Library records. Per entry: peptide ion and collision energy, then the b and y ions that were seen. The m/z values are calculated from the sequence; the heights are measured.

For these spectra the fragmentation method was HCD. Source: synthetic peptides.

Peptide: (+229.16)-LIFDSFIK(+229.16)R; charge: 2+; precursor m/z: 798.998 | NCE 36
175.119[36] y1 | 343.254[91] b1 | 440.284[43] y5(2+) | 456.338[45] b2 |
497.798[2] y6(2+) | 532.377[6] y2 | 571.332[2] y7(2+) | 603.407[14] b3 |
627.874[8] y8(2+) | 645.461[3] y3 | 711.942[17] b8(2+) | 718.434[74] b4 |
792.529[6] y4 | 805.466[8] b5 | 879.561[100] y5 | 952.534[11] b6 |
994.588[19] y6 | 1065.618[11] b7 | 1141.657[49] y7 | 1254.741[56] y8 |
1422.876[25] b8

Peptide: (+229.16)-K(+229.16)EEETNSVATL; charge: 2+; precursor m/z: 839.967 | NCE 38
132.102[2] y1 | 233.150[10] y2 | 538.305[9] b5(2+) | 587.428[3] b1 |
595.327[53] b6(2+) | 638.843[100] b7(2+) | 688.377[31] b8(2+) | 716.471[2] b2 |
723.896[24] b9(2+) | 774.419[3] b10(2+) | 845.513[2] b3 | 974.556[3] b4 |
1075.604[2] b5 | 1189.646[4] b6 | 1276.678[4] b7 | 1375.747[2] b8 |
1446.784[1] b9

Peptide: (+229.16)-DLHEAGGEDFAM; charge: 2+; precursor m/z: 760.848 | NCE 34
150.058[10] y1 | 221.095[6] y2 | 345.197[22] b1 | 426.724[30] b6(2+) |
455.235[28] b7(2+) | 458.281[29] b2 | 519.756[23] b8(2+) | 577.270[100] b9(2+) |
595.340[32] b3 | 650.804[6] b10(2+) | 686.323[2] b11(2+) | 724.383[23] b4 |
795.420[9] b5 | 852.441[3] b6 | 909.463[2] b7 | 1038.505[2] b8 |
1153.532[6] b9

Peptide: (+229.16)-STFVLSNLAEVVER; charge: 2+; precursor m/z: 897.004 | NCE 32
175.119[96] y1 | 304.162[11] y2 | 317.202[57] b1 | 403.230[14] y3 |
418.250[47] b2 | 502.298[53] y4 | 565.318[72] b3 | 631.341[11] y5 |
664.387[100] b4 | 702.378[19] y6 | 777.471[70] b5 | 815.462[15] y7 |
864.503[36] b6 | 929.505[21] y8 | 978.546[28] b7 | 1016.537[65] y9 |
1091.630[21] b8 | 1129.621[71] y10 | 1162.667[16] b9 | 1228.690[37] y11 |
1291.710[33] b10 | 1375.758[28] y12 | 1390.778[15] b11 | 1476.806[28] y13 |
1489.846[10] b12 | 1618.889[19] b13

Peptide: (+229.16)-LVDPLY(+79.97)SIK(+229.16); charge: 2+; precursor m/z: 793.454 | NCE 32
343.254[20] b1 | 376.276[20] y1 | 442.323[21] b2 | 489.360[3] y2 |
515.283[3] y6(2+) | 557.350[100] b3 | 576.392[6] y3 | 767.486[3] b5 |
819.422[5] y4 | 932.506[1] y5 | 1010.516[2] b6 | 1029.558[51] y6 |
1097.548[1] b7 | 1144.585[8] y7 | 1210.632[2] b8 | 1243.654[4] y8

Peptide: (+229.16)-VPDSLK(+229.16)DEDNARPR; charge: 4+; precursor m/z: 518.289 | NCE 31
175.119[22] y1 | 272.172[14] y2 | 307.180[100] y5(2+) | 329.239[35] b1 |
364.694[24] y6(2+) | 429.215[58] y7(2+) | 510.613[71] y11(3+) | 541.318[46] b3 |
549.850[9] b6(2+) | 581.306[55] y13(3+) | 600.328[8] b12(3+) | 607.363[41] b7(2+) |
613.353[6] y5 | 628.350[18] b4 | 632.679[10] b13(3+) | 671.885[14] b8(2+) |
729.398[56] b9(2+) | 871.455[8] y13(2+)

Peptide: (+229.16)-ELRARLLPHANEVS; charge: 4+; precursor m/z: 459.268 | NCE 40
106.050[18] y1 | 205.118[4] y2 | 285.850[1] b5(3+) | 314.703[3] b3(2+) |
323.545[1] b6(3+) | 359.213[21] b1 | 361.240[5] b7(3+) | 393.591[28] b8(3+) |
428.272[6] b5(2+) | 439.277[100] b9(3+) | 462.956[29] b10(3+) | 472.297[2] b2 |
484.814[4] b6(2+) | 500.970[68] b11(3+) | 541.356[10] b7(2+) | 543.984[13] b12(3+) |
589.882[17] b8(2+) | 658.412[17] b9(2+) | 693.930[4] b10(2+) | 750.952[5] b11(2+)

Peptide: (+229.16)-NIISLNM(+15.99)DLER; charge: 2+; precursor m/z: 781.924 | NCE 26
175.119[100] y1 | 344.213[67] b1 | 417.246[100] y3 | 457.297[67] b2 |
570.381[67] b3